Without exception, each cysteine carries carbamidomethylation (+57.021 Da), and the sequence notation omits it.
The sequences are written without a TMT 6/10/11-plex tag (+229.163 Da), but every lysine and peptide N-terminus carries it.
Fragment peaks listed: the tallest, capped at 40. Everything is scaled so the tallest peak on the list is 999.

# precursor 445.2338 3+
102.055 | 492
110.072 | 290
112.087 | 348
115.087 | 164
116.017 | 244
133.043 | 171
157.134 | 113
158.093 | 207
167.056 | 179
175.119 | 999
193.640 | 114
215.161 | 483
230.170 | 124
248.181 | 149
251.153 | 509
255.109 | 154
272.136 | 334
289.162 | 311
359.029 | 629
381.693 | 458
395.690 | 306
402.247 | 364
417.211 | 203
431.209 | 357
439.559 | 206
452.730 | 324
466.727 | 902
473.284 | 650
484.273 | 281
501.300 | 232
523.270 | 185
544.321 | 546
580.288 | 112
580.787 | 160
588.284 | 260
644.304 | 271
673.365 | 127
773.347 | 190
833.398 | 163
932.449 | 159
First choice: RDCEAAINR, probability 0.99
Mods: only the fixed ones; Calculated monoisotopic mass: 1332.6771 Da; Share of listed intensity explained: 71%; Bond coverage: 8 of 8; Protein match: Ferritin (LOC109202011, I3JH74); Location: 11-19; Precursor neutral mass: 1332.680 Da; Cleavage: one end was not made by the enzyme; Order taken from the database: none
Peak annotations: immonium E = 102.055 | immonium R-NH3 = 112.087 | immonium C(cam) = 133.043 | y1-NH3 = 158.093 | y1 = 175.119 | b1 2+ = 193.640 | whole tag = 230.170 | b2 2+ = 251.153 | y2-NH3 = 272.136 | y2 = 289.162 | b4 2+ = 395.690 | y3 = 402.247 | b5 2+ = 431.209 | precursor-NH3 3+ = 439.559 | b6 2+ = 466.727 | y4 = 473.284 | b2-NH3 = 484.273 | b2 = 501.300 | b7 2+ = 523.270 | y5 = 544.321 | b8 2+ = 580.288 | b8 2+ 13C = 580.787 | b3-NH3 = 644.304 | y6 = 673.365 | b4-NH3 = 773.347 | y7 = 833.398 | b6 = 932.449

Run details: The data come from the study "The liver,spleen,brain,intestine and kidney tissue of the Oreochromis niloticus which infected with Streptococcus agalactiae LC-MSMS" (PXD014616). Source organism: Oreochromis niloticus niloticus. Experimental condition: fraction: 5. For digestion, trypsin was used. Acquisition: HCD on Q Exactive.